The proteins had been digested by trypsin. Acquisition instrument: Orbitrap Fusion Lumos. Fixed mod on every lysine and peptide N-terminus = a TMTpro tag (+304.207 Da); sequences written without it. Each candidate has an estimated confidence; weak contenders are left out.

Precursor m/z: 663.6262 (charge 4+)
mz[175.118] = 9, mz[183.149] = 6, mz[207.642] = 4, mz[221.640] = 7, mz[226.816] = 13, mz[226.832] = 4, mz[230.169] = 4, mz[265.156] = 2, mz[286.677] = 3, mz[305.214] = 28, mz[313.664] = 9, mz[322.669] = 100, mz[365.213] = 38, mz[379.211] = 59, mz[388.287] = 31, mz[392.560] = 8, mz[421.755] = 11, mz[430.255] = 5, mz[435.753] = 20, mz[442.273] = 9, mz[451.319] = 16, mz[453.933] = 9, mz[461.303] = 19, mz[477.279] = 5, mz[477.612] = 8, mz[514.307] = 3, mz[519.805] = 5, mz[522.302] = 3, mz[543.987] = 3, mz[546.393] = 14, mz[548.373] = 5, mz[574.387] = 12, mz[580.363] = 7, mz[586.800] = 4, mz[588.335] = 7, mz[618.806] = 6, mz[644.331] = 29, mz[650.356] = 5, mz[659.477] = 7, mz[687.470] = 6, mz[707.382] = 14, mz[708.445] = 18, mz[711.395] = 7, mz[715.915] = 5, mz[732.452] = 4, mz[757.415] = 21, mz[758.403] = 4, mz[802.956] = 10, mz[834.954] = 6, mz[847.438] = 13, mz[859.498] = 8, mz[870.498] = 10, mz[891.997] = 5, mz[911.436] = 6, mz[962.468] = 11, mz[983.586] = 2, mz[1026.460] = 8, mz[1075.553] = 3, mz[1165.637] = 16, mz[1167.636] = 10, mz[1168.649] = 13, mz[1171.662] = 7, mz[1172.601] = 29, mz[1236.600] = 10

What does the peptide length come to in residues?
Residues: 19.

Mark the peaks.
{"322.67": "b(3)^2", "379.21": "b(4)^2", "1172.60": "y(12)-64", "644.33": "b(3)", "305.21": "tag ion", "757.42": "b(4)", "435.75": "b(5)^2", "708.45": "b(7)^2", "707.38": "y(7)", "546.39": "LK internal", "847.44": "y(9)-64", "962.47": "y(10)-64", "870.50": "b(5)", "802.96": "y(13)-64^2", "1236.60": "y(12)", "313.66": "b(3)-18^2", "175.12": "y(1)", "442.27": "b(1)", "1026.46": "y(10)", "221.64": "b(1)^2", "659.48": "ILK internal", "911.44": "y(9)", "618.81": "y(12)^2", "834.95": "y(13)^2", "650.36": "y(6)", "522.30": "y(4)", "1075.55": "y(11)-64", "265.16": "b(2)^2", "983.59": "b(6)"}

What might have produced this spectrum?
HSDIILKPLDGM[Oxidation]GGASIFR
Chance of being right: 99%

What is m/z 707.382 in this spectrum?
The peak at m/z 707.382 is assigned to y(7), which represents the last 7 residues (GGASIFR), charge 1+.

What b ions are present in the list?
b1, b2, b3, b4, b5, b6 and b7.

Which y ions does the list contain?
y1, y4, y6, y7, y9, y10, y12 and y13.

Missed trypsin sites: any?
No.